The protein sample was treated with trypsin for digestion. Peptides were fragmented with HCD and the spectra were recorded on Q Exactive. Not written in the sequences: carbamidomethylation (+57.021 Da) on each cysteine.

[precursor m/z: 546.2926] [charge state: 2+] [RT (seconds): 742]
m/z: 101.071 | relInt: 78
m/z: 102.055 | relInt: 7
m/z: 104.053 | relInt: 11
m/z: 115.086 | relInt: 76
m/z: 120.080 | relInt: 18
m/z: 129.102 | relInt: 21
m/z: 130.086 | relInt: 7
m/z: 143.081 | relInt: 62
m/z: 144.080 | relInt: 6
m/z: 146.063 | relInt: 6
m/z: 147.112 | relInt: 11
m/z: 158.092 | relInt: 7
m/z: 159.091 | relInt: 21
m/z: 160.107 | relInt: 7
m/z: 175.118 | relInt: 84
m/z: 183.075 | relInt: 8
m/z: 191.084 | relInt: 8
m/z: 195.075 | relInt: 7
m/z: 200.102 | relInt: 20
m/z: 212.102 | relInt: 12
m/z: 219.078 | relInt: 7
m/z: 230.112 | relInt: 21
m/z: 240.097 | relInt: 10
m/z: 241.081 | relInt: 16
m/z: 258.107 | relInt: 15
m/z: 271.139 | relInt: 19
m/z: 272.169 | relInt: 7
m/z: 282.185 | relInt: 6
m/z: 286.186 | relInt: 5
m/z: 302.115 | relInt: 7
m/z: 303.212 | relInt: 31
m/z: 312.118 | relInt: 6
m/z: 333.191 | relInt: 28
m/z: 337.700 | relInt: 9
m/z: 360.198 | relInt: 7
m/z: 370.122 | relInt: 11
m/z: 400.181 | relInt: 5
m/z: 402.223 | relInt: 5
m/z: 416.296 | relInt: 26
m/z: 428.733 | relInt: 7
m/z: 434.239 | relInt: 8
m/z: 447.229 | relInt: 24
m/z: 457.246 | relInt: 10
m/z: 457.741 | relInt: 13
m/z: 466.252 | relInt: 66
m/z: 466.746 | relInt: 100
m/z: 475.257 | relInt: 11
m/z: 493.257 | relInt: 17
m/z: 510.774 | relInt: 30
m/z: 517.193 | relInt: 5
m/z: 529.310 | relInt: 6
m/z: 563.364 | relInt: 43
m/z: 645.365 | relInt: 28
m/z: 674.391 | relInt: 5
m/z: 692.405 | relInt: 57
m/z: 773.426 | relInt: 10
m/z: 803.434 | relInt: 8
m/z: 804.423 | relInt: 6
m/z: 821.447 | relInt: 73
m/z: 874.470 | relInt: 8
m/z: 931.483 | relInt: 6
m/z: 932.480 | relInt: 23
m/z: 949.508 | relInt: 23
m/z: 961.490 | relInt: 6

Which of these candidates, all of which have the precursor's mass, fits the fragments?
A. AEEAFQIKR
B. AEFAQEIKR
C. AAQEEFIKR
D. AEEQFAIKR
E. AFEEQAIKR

C fits best.

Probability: 90%
Fragment matches: Imm-Q 101.07; Imm-E 102.06; a2 115.09; Imm-F 120.08; b2 143.08; y1-NH3 158.09; y1 175.12; internal AQ 200.10; internal QE-CO 230.11; internal QE-H2O 240.10; internal QE 258.11; b3 271.14; y4++ 282.19; y2-NH3 286.19; y2 303.21; y5-H2O++ 337.70; b4 400.18; y6-H2O++ 402.22; y3 416.30; y7-H2O++ 466.25; y7-NH3++ 466.75; y7++ 475.26; y8++ 510.77; y4 563.36; y5-H2O 674.39; y5 692.41; y6-H2O 803.43; y6-NH3 804.42; y6 821.45; y7-NH3 932.48; y7 949.51
Another precursor seems to contribute: MSTQVVSGGAR/2 at m/z 546.77, with b2 219.08; y4 360.20; y5 447.23; y7 645.37; y8 773.43; y9 874.47